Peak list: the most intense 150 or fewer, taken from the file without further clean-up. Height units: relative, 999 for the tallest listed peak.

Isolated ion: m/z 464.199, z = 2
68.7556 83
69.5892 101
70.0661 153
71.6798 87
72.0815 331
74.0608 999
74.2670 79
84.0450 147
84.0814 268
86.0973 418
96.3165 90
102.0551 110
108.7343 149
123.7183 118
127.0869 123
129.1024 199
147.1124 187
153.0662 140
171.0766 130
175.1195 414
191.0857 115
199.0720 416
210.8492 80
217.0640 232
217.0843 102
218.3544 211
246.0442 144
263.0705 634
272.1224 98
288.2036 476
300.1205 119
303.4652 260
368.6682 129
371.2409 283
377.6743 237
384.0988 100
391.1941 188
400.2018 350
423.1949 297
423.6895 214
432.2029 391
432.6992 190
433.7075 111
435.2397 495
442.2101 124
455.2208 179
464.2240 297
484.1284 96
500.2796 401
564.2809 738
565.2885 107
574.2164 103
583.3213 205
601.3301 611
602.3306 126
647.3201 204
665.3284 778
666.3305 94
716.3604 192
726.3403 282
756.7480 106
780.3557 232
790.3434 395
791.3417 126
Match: M(+15.99)DTEM(+15.99)LR
Match confidence: near certain
Elemental formula: C35H62N10O15S2 | Bonds covered: 6 of 6 | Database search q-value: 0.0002 | Order not shown by the fragments: none
Peak labels:
74.06  Imm-T
84.05  Imm-E-H2O
86.10  Imm-L/I
102.06  Imm-E
175.12  y1
199.07  b2-CH4SO
263.07  b2
288.20  y2
300.12  b3-CH4SO
371.24  y3-CH4SO
432.20  precursor-CH4SO++
435.24  y3
564.28  y4
565.29  y4 isotope
601.33  y5-CH4SO
602.33  y5-CH4SO isotope
647.32  y5-H2O
665.33  y5
666.33  y5 isotope
716.36  y6-CH4SO
780.36  y6

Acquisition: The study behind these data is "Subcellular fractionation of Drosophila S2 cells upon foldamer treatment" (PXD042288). Organism(s): Drosophila melanogaster. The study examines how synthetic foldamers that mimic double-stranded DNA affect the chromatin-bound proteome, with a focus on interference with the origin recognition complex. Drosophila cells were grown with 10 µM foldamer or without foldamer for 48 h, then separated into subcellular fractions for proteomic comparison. The protease used was trypsin. Acquisition: HCD on Q Exactive HF.